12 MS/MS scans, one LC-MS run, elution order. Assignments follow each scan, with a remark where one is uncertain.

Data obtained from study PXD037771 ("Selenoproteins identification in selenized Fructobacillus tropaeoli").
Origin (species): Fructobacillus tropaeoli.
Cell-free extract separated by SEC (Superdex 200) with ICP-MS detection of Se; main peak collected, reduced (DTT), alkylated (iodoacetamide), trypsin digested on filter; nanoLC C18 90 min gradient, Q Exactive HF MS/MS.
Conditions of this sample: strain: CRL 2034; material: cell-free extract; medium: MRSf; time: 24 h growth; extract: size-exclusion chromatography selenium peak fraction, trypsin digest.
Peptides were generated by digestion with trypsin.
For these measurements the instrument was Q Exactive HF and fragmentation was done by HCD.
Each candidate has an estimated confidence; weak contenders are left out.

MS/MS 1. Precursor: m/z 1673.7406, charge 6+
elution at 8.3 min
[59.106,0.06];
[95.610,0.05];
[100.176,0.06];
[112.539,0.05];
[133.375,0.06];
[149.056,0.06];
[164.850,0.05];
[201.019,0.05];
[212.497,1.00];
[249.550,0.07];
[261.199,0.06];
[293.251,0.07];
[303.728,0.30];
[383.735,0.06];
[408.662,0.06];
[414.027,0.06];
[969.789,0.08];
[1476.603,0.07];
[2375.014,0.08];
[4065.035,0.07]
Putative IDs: no confident match

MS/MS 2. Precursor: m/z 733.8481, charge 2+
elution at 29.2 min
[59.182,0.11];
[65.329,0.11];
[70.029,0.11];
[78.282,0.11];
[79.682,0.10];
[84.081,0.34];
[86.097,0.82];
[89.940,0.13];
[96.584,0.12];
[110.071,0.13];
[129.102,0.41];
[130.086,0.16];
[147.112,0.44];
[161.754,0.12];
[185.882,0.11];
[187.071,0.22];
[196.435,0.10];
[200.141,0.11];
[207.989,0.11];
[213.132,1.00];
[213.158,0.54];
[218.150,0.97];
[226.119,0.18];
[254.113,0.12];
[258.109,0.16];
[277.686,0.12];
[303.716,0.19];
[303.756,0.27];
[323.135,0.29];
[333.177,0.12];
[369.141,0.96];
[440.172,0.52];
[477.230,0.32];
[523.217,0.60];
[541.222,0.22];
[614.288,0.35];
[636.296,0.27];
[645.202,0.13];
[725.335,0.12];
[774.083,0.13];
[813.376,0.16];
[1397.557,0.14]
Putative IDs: not identified

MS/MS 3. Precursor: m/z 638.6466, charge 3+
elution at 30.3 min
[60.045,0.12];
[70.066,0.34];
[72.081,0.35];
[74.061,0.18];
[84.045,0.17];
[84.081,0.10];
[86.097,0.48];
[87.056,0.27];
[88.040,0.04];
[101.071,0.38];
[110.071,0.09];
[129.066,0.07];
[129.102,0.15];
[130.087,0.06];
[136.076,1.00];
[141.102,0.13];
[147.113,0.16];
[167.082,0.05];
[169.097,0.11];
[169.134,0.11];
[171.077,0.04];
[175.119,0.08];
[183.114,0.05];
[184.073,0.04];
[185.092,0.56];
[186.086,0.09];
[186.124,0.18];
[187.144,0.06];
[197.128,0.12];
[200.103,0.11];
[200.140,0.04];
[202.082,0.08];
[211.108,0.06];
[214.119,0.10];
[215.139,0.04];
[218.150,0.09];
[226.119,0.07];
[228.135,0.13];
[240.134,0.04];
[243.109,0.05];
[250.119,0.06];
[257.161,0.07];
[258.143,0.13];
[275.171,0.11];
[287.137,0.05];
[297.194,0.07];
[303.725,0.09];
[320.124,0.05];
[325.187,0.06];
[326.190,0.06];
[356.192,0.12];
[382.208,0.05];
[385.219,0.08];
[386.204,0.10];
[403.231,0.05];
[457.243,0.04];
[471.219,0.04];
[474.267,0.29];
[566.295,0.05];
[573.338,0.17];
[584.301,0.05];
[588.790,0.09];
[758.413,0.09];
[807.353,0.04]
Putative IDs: no reliable match

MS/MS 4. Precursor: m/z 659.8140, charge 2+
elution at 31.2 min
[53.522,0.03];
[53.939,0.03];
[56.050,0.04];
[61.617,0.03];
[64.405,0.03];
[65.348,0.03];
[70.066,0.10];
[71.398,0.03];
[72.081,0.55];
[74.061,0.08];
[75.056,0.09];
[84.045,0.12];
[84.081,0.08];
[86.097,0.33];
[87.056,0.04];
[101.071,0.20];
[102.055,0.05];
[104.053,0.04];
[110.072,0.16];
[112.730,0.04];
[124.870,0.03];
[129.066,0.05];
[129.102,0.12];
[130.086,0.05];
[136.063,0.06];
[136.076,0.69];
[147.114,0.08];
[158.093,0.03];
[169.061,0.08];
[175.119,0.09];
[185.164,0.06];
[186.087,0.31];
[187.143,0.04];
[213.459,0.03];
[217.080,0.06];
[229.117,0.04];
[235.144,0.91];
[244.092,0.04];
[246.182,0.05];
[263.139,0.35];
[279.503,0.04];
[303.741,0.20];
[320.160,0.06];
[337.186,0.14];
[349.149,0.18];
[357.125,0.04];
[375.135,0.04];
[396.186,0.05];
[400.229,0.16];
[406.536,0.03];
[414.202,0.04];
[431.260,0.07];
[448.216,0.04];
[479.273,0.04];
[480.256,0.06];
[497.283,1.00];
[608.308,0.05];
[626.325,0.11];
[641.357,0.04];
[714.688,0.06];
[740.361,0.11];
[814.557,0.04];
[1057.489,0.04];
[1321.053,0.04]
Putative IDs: unidentified

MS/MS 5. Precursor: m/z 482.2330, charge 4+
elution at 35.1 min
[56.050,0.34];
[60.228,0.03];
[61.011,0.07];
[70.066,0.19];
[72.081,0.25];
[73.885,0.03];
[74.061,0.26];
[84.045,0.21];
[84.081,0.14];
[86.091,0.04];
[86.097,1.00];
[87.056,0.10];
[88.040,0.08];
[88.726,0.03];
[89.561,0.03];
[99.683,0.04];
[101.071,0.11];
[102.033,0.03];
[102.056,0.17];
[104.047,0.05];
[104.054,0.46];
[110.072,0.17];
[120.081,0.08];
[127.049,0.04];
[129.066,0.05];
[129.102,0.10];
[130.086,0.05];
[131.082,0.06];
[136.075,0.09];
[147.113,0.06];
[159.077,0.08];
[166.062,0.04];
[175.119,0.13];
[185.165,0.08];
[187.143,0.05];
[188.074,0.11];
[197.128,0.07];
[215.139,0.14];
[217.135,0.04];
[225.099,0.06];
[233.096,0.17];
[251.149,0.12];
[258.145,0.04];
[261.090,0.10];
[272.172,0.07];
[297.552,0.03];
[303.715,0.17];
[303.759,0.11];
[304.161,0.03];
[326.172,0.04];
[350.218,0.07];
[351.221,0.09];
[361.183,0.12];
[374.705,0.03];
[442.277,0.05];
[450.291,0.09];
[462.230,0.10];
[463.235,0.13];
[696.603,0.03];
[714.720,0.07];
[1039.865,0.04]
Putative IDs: unknown

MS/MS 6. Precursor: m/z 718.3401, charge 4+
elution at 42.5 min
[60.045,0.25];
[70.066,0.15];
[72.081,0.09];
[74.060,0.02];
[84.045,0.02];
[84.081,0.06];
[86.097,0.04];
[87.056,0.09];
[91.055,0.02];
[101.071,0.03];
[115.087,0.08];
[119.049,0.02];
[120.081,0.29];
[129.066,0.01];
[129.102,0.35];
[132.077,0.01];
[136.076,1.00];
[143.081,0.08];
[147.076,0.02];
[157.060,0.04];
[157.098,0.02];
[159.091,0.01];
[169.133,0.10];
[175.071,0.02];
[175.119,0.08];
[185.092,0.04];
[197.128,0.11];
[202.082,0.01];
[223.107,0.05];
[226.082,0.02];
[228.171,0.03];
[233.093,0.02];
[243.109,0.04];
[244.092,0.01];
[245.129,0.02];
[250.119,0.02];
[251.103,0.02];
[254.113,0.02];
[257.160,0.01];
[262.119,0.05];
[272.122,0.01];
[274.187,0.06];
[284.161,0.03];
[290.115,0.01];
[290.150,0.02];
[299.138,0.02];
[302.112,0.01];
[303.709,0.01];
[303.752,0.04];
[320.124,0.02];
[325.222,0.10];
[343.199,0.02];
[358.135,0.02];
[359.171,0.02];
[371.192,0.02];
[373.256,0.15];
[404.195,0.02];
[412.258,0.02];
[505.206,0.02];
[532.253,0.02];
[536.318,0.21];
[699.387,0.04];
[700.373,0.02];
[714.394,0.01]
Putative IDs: none found

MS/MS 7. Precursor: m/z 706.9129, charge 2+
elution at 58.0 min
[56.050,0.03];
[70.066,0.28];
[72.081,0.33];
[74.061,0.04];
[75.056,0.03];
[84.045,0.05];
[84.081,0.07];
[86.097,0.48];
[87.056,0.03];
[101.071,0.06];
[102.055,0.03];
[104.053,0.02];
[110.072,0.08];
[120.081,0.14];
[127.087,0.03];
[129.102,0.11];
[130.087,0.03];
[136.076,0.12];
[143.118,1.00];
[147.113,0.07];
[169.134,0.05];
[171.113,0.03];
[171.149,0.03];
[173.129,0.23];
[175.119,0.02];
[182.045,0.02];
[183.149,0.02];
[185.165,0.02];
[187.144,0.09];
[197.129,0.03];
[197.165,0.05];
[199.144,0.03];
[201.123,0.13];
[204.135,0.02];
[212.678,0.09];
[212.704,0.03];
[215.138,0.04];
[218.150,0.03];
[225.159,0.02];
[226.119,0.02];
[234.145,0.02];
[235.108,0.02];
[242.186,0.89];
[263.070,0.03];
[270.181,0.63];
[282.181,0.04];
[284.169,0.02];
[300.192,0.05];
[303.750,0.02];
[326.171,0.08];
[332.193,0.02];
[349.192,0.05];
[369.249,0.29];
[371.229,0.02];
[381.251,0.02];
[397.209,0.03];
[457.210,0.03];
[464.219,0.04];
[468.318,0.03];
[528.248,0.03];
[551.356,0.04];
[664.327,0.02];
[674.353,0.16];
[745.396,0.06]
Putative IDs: no peptide assigned

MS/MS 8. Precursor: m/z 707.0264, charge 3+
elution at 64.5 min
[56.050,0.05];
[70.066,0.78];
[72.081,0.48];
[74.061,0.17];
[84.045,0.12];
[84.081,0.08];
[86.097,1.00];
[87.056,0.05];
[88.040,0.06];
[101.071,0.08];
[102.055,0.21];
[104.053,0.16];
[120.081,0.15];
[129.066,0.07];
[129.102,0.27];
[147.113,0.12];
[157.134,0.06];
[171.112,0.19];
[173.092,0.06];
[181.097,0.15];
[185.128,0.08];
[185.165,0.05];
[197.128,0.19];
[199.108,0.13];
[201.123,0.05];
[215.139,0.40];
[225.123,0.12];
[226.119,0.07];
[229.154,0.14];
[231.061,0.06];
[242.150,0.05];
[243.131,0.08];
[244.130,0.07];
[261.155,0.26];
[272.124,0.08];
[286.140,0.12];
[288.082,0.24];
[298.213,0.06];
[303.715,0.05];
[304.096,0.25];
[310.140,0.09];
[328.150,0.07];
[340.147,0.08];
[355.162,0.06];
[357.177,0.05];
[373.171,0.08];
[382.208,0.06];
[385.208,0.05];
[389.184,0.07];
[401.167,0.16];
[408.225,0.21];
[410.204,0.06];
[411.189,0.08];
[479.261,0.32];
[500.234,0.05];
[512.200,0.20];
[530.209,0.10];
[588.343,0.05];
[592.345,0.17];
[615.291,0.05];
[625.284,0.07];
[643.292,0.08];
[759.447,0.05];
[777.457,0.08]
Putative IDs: not identified

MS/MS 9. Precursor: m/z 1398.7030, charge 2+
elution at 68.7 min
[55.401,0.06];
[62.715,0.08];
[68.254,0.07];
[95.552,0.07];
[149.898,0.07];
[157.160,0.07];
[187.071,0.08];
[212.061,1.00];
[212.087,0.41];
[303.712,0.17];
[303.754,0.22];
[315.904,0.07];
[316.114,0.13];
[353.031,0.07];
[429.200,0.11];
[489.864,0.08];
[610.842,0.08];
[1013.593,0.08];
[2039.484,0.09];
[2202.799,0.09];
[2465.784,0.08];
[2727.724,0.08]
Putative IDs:
* ADELLSTLGLTDQADLYPYQLSGGQK, tentative
Ions assigned:
[55.401,0.06] (n/a);
[62.715,0.08] (n/a);
[68.254,0.07] (n/a);
[95.552,0.07] (n/a);
[149.898,0.07] (n/a);
[157.160,0.07] (n/a);
[187.071,0.08] (b2);
[212.061,1.00] (n/a);
[212.087,0.41] (n/a);
[303.712,0.17] (n/a);
[303.754,0.22] (n/a);
[315.904,0.07] (n/a);
[316.114,0.13] (b3);
[353.031,0.07] (n/a);
[429.200,0.11] (b4);
[489.864,0.08] (n/a);
[610.842,0.08] (n/a);
[1013.593,0.08] (n/a);
[2039.484,0.09] (n/a);
[2202.799,0.09] (n/a);
[2465.784,0.08] (n/a);
[2727.724,0.08] (n/a)

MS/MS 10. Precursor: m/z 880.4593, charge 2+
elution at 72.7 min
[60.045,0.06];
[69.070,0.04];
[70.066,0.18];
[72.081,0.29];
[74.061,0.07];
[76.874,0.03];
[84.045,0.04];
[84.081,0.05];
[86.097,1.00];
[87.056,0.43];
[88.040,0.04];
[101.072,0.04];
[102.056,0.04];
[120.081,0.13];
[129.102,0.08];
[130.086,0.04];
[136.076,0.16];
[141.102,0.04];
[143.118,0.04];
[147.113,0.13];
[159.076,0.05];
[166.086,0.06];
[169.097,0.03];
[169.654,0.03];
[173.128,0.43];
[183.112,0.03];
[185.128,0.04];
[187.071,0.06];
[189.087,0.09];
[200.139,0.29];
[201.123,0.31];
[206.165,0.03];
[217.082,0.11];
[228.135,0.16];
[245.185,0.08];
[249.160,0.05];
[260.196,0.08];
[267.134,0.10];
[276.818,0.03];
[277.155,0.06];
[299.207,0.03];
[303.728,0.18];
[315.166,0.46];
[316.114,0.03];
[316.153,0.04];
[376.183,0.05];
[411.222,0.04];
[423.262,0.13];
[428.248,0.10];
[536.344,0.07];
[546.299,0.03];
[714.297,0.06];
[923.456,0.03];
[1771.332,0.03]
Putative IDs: unidentified

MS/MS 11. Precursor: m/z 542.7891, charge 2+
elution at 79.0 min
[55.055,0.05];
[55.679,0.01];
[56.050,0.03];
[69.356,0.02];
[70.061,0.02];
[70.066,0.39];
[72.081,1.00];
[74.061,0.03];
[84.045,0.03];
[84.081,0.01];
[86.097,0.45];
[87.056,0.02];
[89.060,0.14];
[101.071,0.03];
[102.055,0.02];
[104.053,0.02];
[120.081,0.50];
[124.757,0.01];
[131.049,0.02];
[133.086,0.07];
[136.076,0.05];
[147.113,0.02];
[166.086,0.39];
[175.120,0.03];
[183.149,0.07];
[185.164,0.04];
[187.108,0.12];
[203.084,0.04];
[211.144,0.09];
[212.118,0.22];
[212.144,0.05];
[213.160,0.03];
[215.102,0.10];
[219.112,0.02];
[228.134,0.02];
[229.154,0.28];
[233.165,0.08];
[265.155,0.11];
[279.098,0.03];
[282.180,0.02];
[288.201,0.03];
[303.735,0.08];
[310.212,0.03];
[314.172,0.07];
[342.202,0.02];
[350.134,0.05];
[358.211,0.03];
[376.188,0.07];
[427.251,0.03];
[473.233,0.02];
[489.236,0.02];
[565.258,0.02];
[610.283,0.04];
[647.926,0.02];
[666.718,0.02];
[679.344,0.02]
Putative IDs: unknown

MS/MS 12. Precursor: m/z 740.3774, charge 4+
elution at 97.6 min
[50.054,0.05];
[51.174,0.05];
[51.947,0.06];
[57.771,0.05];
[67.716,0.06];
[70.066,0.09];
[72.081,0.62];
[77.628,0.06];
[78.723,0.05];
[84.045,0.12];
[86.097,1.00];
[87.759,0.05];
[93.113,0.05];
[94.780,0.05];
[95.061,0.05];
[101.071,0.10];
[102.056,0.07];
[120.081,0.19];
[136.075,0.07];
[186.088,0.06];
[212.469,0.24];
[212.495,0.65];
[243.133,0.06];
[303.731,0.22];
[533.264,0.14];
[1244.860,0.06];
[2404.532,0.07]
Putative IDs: no confident match